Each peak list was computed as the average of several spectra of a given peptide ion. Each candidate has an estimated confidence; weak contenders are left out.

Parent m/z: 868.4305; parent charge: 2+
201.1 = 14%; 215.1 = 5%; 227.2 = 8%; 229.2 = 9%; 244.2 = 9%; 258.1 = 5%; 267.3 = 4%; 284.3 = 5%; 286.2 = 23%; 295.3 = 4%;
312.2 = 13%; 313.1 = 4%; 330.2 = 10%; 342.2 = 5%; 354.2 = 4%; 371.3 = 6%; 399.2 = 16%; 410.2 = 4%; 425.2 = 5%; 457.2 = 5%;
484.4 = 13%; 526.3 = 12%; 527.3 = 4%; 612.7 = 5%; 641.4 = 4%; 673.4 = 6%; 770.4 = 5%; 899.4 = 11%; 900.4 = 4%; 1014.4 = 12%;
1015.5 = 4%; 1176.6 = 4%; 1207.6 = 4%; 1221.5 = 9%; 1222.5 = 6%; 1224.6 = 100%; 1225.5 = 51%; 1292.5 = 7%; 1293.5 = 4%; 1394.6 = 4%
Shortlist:
1. LLN(+0.98)GIPIDEEDFFGR | 99%
Molecular formula: C79H118N18O26 | Explained intensity: 64% | Bonds covered: 9 of 14 | Source protein: USG-1 protein (usg, P08390)
Identified fragments:
201.1 = 14% <n/a>; 215.1 = 5% <y(2)-NH3+>; 227.2 = 8% <b(2)+>; 229.2 = 9% <n/a>; 244.2 = 9% <n/a>; 258.1 = 5% <n/a>; 267.3 = 4% <n/a>; 284.3 = 5% <n/a>; 286.2 = 23% <n/a>; 295.3 = 4% <n/a>;
312.2 = 13% <n/a>; 313.1 = 4% <n/a>; 330.2 = 10% <n/a>; 342.2 = 5% <b(3)+>; 354.2 = 4% <n/a>; 371.3 = 6% <a(4)+>; 399.2 = 16% <b(4)+>; 410.2 = 4% <n/a>; 425.2 = 5% <n/a>; 457.2 = 5% <n/a>;
484.4 = 13% <a(5)+>; 526.3 = 12% <y(4)+>; 527.3 = 4% <y(4)+ 13C>; 612.7 = 5% <y(10)++>; 641.4 = 4% <y(5)+>; 673.4 = 6% <n/a>; 770.4 = 5% <y(6)+>; 899.4 = 11% <y(7)+>; 900.4 = 4% <y(7)+ 13C>; 1014.4 = 12% <y(8)+>;
1015.5 = 4% <y(8)+ 13C>; 1176.6 = 4% <n/a>; 1207.6 = 4% <y(10)-NH3+>; 1221.5 = 9% <n/a>; 1222.5 = 6% <n/a>; 1224.6 = 100% <y(10)+>; 1225.5 = 51% <y(10)+ 13C>; 1292.5 = 7% <n/a>; 1293.5 = 4% <n/a>; 1394.6 = 4% <y(12)+>

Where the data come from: Origin (species): Escherichia coli. The data were collected using HCD fragmentation. Expect fragment mass errors of up to 0.5 m/z.